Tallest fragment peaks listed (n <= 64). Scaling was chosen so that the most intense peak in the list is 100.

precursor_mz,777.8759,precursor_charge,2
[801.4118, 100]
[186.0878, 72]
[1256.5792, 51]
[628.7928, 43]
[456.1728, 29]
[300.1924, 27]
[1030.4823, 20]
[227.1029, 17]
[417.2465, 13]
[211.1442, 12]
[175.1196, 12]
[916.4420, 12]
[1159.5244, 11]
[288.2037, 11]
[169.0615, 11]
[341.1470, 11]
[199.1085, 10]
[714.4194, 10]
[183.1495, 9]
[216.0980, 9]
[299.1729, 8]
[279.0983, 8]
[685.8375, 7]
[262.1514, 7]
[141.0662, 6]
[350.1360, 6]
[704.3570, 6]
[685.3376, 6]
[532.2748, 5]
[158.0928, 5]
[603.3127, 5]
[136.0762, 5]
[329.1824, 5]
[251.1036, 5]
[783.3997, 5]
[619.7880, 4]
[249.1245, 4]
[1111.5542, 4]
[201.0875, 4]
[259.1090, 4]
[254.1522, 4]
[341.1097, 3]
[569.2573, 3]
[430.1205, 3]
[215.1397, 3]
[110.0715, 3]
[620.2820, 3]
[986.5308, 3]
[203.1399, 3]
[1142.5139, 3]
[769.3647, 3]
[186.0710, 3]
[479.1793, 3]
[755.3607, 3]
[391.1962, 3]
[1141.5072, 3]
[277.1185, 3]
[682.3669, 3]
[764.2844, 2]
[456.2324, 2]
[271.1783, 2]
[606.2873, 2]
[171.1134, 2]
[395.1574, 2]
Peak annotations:
y1: 175.1196
y2: 288.2037
y3: 417.2465
y4: 532.2748
y5: 603.3127
y6: 704.3570
y7: 801.4118
y8: 916.4420
y9: 1030.4823
y10: 1159.5244
y11: 1256.5792
y11^2+: 628.7928
y12^2+: 685.3376
b2: 186.0878
b3: 299.1729
y7-H2O: 783.3997
y10-H2O: 1141.5072
y11-H2O^2+: 619.7880
y11-NH3^2+: 620.2820
b2-NH3: 169.0615
a2: 158.0928
a3: 271.1783
prec-NH3^2+: 769.3647
PT-CO internal: 171.1134
LP-CO internal: 183.1495
PT internal: 199.1085
LP internal: 211.1442
PE internal: 227.1029
PEN internal: 341.1470
PEND internal: 456.1728
y12^2+ isotope: 685.8375
y10-H2O isotope: 1142.5139
Rank 1: ANLPENDPTADELR (99%)
PTMs: none; Precursor error: +3.3 ppm; Intensity explained: 77%; Bonds covered: 12 of 13; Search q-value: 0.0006; Neutral mass: 1553.737 Da; Specificity: one end was not made by the enzyme; Residues the ladder does not order: A1-N2

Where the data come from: The peptides come from proteins digested with trypsin. Frag. method: HCD.